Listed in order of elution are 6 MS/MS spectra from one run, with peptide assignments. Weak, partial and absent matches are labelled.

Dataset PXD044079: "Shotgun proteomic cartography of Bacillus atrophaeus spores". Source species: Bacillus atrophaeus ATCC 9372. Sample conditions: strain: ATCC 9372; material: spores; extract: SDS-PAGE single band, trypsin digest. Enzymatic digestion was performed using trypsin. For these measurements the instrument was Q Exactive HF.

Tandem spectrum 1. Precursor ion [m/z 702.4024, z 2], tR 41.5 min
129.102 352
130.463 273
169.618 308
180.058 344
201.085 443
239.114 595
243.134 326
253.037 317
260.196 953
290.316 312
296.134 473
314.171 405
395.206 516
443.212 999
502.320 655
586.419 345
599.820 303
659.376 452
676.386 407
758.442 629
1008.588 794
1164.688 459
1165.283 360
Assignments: 659.376 (y7), 758.442 (y8), 1008.588 (y10), 1164.688 (y12), 239.114 (b2), 296.134 (b3), 395.206 (b4)
Assignment: THGVHLVAGSVAVR isolated at M+1 (90%)
Modified residues: none; Share of listed intensity explained: 36%; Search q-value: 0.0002; Neutral mass: 1402.790 Da (M+1 peak)

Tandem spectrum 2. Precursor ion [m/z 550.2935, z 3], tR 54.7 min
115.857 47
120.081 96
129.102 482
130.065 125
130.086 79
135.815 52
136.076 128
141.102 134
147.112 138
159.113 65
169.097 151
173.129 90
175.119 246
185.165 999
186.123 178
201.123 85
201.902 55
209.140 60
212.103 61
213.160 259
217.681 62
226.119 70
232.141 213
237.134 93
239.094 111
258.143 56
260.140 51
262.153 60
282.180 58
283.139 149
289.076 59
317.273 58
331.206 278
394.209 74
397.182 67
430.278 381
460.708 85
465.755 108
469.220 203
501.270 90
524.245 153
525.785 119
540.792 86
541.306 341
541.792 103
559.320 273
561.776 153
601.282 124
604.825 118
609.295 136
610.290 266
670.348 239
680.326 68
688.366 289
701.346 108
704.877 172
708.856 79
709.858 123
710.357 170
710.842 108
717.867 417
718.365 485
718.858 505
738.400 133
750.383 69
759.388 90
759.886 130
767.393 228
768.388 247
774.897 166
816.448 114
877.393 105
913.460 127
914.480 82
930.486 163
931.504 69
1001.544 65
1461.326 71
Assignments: nothing assigned
Assignment: unknown
Neutral mass: 1647.859 Da

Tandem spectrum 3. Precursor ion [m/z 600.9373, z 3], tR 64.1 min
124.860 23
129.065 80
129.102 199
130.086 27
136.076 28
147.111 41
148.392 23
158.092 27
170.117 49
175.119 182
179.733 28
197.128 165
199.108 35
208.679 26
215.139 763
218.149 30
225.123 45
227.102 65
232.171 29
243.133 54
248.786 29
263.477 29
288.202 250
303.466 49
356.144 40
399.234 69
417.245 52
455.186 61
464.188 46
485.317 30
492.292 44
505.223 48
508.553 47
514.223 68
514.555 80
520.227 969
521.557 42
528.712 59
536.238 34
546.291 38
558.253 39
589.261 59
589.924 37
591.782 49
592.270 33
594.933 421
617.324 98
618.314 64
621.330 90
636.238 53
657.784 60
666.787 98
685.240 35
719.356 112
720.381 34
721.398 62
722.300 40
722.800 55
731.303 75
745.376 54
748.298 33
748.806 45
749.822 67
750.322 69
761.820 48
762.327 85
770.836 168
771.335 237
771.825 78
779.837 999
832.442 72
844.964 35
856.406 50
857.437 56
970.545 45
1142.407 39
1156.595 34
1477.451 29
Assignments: 175.119 (y1), 288.202 (y2), 417.245 (y3), 546.291 (y4), 617.324 (y5), 745.376 (y6), 666.787 (y10++), 731.303 (y11++), 779.837 (y12++), 520.227 (y12+++), 243.133 (b2), 464.188 (b7++), 528.712 (b8++), 158.092 (y1-NH3), 399.234 (y3-H2O), 856.406 (y7-H2O), 657.784 (y10-H2O++), 722.300 (y11-H2O++), 722.800 (y11-NH3++), 770.836 (y12-H2O++), 225.123 (b2-H2O), 455.186 (b7-H2O++), 748.298 (b12-H2O++), 215.139 (a2), 594.933 (parent-H2O+++), 199.108 (int. PE-CO), 227.102 (int. PE), 136.076 (imm Y), 748.806 (b12-H2O++ iso1), 771.335 (y12-H2O++ iso1)
Assignment: EIPEEYKEQAEELR plus a calcium ion in place of two protons (+37.947 Da), site not determined (90%)
Neutral mass: 1799.790 Da

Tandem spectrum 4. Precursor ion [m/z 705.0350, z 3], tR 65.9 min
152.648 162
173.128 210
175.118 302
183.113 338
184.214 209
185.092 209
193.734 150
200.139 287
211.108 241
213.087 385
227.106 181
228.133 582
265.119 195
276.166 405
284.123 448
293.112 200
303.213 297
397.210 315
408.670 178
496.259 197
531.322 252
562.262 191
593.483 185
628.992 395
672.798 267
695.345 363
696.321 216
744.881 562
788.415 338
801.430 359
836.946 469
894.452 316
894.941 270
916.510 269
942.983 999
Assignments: 175.118 (y1), 303.213 (y2), 531.322 (y4), 788.415 (y7), 916.510 (y8), 695.345 (y13++), 744.881 (y14++), 801.430 (y15++), 836.946 (y16++), 894.452 (y17++), 942.983 (y18++), 628.992 (y18+++), 228.133 (b2), 211.108 (b2-NH3), 200.139 (a2), 185.092 (int. PD-CO), 213.087 (int. PD), 284.123 (int. PDA)
Assignment: LNPDAIVTADGEKAADVEKR isolated at M+1 (99%)
Modified residues: none; Share of listed intensity explained: 65%; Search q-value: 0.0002; Neutral mass: 2112.083 Da (M+1 peak)

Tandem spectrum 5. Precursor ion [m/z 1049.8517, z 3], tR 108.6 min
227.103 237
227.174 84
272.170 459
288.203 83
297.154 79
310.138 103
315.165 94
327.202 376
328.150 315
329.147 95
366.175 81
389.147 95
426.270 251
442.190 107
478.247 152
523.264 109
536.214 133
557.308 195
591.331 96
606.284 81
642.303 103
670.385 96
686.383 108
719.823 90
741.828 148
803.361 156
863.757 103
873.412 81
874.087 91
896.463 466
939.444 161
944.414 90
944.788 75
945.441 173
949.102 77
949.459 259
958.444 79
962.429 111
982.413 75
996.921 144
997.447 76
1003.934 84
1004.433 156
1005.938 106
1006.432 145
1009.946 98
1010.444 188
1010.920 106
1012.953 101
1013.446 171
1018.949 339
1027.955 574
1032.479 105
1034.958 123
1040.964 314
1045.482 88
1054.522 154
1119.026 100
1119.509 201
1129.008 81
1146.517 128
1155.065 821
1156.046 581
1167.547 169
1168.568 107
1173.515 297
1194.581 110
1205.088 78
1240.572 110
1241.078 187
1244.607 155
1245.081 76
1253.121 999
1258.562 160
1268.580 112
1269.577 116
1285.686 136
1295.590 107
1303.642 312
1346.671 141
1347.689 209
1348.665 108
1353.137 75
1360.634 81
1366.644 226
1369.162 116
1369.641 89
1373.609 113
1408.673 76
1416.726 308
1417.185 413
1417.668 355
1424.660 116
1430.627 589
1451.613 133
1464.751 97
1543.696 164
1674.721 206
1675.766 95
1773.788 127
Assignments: 478.247 (y4), 591.331 (y5), 1464.751 (y12), 1155.065 (y20++), 1253.121 (y22++), 1303.642 (y23++), 944.788 (y25+++), 315.165 (b3), 642.303 (b6), 1194.581 (b12), 1146.517 (y20-NH3++), 1244.607 (y22-NH3++), 297.154 (b3-H2O), 1269.577 (b23-H2O++)
Assignment: ISNPETPVPATSQMNDRDFVNELLTTEK isolated at M+1 (90%)
Modified residues: none; Share of listed intensity explained: 19%; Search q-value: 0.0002; Neutral mass: 3146.533 Da (M+1 peak)

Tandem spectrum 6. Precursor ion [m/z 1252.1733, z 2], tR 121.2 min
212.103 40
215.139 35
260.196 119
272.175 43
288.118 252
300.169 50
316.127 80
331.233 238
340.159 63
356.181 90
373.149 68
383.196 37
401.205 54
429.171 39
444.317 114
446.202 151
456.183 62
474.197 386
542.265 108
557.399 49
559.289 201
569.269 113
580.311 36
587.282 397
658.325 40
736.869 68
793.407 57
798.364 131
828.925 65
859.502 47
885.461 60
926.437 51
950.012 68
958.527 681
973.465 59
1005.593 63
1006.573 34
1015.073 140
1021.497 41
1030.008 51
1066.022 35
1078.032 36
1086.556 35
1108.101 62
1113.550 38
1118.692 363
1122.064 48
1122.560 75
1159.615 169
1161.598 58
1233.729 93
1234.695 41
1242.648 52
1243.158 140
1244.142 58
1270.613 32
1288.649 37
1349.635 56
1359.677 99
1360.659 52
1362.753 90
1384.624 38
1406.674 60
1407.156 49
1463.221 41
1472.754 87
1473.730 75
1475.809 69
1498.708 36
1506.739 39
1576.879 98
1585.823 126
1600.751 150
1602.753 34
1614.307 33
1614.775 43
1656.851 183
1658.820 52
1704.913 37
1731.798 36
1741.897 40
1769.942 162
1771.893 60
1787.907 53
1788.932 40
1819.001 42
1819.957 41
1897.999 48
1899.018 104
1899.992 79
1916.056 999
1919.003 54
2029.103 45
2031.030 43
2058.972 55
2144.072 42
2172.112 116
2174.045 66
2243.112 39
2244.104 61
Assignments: 260.196 (y2), 331.233 (y3), 444.317 (y4), 557.399 (y5), 1005.593 (y8), 1118.692 (y9), 1233.729 (y10), 1362.753 (y11), 1576.879 (y13), 1819.001 (y15), 1916.056 (y16), 958.527 (y16++), 2029.103 (y17), 1015.073 (y17++), 1108.101 (y18++), 288.118 (b3), 474.197 (b4), 587.282 (b5), 798.364 (b7), 926.437 (b8), 1384.624 (b12), 973.465 (b16++), 2058.972 (b17), 1030.008 (b17++), 2172.112 (b18), 1086.556 (b18++), 2243.112 (b19), 1122.064 (b19++), 1899.018 (y16-NH3), 950.012 (y16-NH3++), 1006.573 (y17-NH3++), 456.183 (b4-H2O), 569.269 (b5-H2O), 1122.560 (b10-H2O), 1021.497 (b17-NH3++), 1078.032 (b18-NH3++), 1113.550 (b19-NH3++), 446.202 (a4), 559.289 (a5), 1242.648 (parent-H2O++), 1243.158 (parent-NH3++), 212.103 (int. PN), 215.139 (int. TL), 272.175 (int. WL-CO), 300.169 (int. WL), 316.127 (int. EW), 340.159 (int. PNQ), 373.149 (int. GEW), 2244.104 (b19 iso1)
Assignment: TGEWLPNQTLEDIREYLIAIK isolated at M+1 (99%)
Modified residues: none; Share of listed intensity explained: 67%; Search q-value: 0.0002; Neutral mass: 2502.332 Da (M+1 peak)